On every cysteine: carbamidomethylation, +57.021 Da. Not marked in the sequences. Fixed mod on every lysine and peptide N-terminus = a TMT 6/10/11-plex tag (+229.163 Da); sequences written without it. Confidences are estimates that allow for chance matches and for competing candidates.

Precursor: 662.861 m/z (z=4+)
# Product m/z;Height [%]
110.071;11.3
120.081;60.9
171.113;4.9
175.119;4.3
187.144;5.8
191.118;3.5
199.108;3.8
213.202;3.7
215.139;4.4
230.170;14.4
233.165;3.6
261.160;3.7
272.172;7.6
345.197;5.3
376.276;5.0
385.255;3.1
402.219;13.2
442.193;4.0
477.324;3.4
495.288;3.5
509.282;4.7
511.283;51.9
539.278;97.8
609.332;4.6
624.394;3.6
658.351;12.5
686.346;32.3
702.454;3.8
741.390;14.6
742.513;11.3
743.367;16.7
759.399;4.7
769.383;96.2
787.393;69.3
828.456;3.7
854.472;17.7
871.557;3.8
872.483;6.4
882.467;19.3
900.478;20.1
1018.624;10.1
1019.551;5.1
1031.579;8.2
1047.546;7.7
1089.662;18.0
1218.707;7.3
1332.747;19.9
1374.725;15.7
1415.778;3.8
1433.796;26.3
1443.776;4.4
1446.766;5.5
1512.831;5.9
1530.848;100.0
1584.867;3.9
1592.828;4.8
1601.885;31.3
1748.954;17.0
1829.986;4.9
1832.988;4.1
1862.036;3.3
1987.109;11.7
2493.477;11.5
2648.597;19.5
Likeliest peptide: DGHFTLFAPTNEAFEKLPR
Assignment confidence: 99%
Runners-up: none
Elemental formula: C117[13C]8H188N28[15N]2O33
Calculated mass: 2647.4164 Da
Share of listed intensity explained: 82%
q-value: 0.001
Protein: Periostin (POSTN, Q15063)
Position in protein: 266-284
Precursor neutral mass: 2647.415 Da
Residues the ladder does not order: none
Peak identities: 175.12 y1; 272.17 y2; 385.26 y3; 742.51 y4; 871.56 y5; 1018.62 y6; 1089.66 y7; 1218.71 y8; 1332.75 y9; 1433.80 y10; 1530.85 y11; 1601.89 y12; 1748.95 y13; 1862.04 y14; 345.20 b1; 402.22 b2; 539.28 b3; 686.35 b4; 787.39 b5; 900.48 b6; 1047.55 b7; 1415.78 y10-H2O; 1512.83 y11-H2O; 1584.87 y12-NH3; 769.38 b5-H2O; 882.47 b6-H2O; 511.28 a3; 658.35 a4; 759.40 a5; 872.48 a6; 1019.55 a7; 171.11 int(PT-CO); 187.14 int(TL-CO); 199.11 int(PT); 215.14 int(TL); 233.17 int(LF-CO); 261.16 int(LF); 442.19 int(PTNE); 110.07 imm. H; 120.08 imm. F; 230.17 whole tag

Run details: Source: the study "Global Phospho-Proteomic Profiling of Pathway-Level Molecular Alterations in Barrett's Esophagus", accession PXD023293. Species of origin: Homo sapiens. Sample details: material: esophageal biopsy; multiplexed: Barrett's esophagus, paired adjacent normal and non-Barrett's control biopsies. Protease for the digest: trypsin. Recorded on Q Exactive HF-X. Processing: isotope clusters collapsed and converted to charge 1; other peaks left as measured.